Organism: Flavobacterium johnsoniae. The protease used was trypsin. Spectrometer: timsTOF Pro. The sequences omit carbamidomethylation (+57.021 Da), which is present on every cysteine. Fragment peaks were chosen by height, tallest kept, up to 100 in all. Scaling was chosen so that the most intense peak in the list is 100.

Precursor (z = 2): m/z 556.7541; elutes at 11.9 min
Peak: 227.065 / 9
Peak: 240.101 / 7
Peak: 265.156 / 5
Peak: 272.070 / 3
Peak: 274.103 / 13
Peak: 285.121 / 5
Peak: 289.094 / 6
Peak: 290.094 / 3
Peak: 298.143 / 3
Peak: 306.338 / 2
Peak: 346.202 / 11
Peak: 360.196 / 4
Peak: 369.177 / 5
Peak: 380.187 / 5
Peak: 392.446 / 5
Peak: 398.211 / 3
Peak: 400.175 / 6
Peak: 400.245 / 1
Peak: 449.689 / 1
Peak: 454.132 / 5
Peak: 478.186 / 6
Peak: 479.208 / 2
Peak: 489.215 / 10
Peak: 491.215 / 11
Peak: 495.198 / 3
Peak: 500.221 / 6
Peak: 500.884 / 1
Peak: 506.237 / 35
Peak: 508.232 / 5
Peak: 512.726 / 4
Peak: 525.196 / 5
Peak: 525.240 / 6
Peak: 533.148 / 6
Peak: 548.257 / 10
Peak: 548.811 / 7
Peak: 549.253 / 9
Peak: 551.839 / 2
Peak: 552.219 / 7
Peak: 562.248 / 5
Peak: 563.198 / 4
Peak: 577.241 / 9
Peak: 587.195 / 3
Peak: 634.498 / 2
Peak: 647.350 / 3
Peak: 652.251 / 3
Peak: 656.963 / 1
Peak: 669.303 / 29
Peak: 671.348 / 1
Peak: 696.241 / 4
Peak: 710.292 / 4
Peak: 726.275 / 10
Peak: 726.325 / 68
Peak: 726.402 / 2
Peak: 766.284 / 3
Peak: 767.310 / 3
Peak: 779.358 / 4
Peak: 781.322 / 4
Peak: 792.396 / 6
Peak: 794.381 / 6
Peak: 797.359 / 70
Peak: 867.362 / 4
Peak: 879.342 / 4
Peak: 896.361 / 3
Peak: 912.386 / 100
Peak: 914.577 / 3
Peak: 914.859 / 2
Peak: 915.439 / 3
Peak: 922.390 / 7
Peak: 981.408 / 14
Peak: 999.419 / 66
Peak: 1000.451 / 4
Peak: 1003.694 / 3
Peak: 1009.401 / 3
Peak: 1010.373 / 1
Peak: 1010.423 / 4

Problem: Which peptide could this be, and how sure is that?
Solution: LSDAGYCQAK
Confidence: 99%

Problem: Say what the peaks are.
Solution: 506.237 = y4+, 669.303 = y5+, 726.325 = y6+, 797.359 = y7+, 912.386 = y8+, 999.419 = y9+, 767.310 = b7+, 489.215 = y4-NH3+, 981.408 = y9-H2O+, 491.215 = y9-H2O++, 298.143 = b3-H2O+, 369.177 = b4-H2O+, 274.103 = internal SDA, 289.094 = internal CQ

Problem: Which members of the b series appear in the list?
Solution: b7.

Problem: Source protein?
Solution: Elongation factor Tu (tuf, A5FIJ9), residues 36 to 45.

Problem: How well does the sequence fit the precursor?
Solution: Expected m/z 556.7557; deviation -2.8 ppm.